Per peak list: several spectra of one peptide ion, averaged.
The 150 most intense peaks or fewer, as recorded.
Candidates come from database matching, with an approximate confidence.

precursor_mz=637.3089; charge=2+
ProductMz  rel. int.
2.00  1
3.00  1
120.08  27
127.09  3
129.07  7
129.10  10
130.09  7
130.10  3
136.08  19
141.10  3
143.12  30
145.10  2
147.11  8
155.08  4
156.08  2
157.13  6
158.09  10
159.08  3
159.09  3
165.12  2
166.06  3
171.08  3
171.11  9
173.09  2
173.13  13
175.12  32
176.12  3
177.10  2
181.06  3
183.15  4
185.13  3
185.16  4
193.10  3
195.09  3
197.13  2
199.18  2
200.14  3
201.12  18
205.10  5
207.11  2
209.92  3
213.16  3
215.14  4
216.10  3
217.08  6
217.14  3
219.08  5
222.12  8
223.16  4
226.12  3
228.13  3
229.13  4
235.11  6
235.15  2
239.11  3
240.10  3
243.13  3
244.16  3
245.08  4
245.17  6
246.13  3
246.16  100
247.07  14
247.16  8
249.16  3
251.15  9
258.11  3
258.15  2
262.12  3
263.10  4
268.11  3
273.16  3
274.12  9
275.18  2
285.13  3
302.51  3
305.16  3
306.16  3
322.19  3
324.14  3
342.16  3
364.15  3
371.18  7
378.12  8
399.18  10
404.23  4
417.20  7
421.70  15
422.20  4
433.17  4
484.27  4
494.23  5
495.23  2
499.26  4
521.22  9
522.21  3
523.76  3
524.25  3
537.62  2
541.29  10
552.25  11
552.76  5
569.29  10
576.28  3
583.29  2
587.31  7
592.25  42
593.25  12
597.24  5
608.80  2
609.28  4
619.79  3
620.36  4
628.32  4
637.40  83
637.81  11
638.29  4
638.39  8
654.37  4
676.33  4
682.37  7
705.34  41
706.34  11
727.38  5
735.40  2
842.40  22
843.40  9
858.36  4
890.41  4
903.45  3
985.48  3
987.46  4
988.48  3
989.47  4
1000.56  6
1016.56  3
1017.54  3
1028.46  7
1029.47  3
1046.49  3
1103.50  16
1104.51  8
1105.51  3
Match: GIGGFHLAC[Carbamidomethyl]DAR 0.99
Monoisotopic mass: 1272.6033 Da
Explained intensity: 53%
Bond coverage: 10 of 11
From protein: Carbamoyltransferase HypF (hypF, P30131)
Location: 220-231
Annotated peaks: 175.12 y1, 246.16 y2, 521.22 y4, 592.25 y5, 705.34 y6, 842.40 y7, 421.70 y7++, 989.47 y8, 1046.49 y9, 523.76 y9++, 1103.50 y10, 552.25 y10++, 608.80 y11++, 171.11 b2, 228.13 b3, 569.29 b6, 682.37 b7, 1028.46 b10, 158.09 y1-NH3, 229.13 y2-NH3, 735.40 b8-H2O, 143.12 a2, 200.14 a3, 541.29 a6, 654.37 a7, 157.13 internal LA-CO, 177.10 internal GF-CO, 185.13 internal LA, 205.10 internal GF, 223.16 internal HL-CO, 251.15 internal HL, 262.12 internal GGF, 285.13 internal FH, 322.19 internal HLA, 342.16 internal GFH, 399.18 internal GGFH, 120.08 F immonium, 176.12 y1 M+1, 247.16 y2 M+1, 422.20 y7++ M+1, 522.21 y4 M+1, 524.25 y9++ M+1, 552.76 y10++ M+1, 593.25 y5 M+1, 706.34 y6 M+1, 843.40 y7 M+1, 1029.47 b10 M+1, 1104.51 y10 M+1, 1105.51 y10 M+2

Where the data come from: Organism: Escherichia coli. Fragment ions were generated by HCD.